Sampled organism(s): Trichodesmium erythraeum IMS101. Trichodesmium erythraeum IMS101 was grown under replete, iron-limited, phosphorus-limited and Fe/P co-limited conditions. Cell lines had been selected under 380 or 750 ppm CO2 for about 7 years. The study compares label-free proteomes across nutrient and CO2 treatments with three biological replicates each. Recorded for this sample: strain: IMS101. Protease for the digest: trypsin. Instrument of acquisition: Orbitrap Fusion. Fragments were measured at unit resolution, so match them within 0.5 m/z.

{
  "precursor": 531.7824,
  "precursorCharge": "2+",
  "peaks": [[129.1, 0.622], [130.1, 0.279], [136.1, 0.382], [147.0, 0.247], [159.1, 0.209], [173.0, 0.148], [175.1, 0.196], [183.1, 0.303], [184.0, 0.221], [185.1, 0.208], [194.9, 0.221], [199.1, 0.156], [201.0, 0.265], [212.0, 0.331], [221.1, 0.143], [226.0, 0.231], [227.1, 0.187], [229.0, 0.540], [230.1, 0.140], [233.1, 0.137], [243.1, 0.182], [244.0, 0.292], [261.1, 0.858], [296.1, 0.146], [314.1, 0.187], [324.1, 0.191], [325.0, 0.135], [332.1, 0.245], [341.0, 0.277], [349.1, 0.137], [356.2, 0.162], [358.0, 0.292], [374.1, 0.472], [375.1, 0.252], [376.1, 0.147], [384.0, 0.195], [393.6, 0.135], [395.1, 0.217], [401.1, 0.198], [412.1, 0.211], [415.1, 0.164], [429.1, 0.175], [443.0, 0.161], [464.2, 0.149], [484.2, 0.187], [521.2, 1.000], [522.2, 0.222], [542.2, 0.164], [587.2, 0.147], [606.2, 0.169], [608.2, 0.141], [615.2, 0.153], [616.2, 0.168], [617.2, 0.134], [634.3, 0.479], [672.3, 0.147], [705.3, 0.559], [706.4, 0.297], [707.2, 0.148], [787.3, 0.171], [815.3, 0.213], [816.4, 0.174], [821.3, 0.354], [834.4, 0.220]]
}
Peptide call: NNEAIFLNK
Probability: 99%
Also possible: none
Monoisotopic mass: 1061.5506 Da
Precursor error: -0.3 ppm
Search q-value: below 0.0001
Observed mass: 1061.550 Da
Peak identities: y1-H2O 129.1; y1 147.0; a2 201.0; b2-NH3 212.0; b2 229.0; y2-H2O 243.1; y2-NH3 244.0; y2 261.1; b3-NH3 341.0; y3-H2O 356.2; b3 358.0; y3 374.1; b4-NH3 412.1; b4 429.1; y4 521.2; y4 isotope 522.2; b5 542.2; y5 634.3; y6 705.3; y6 isotope 706.4; y7 834.4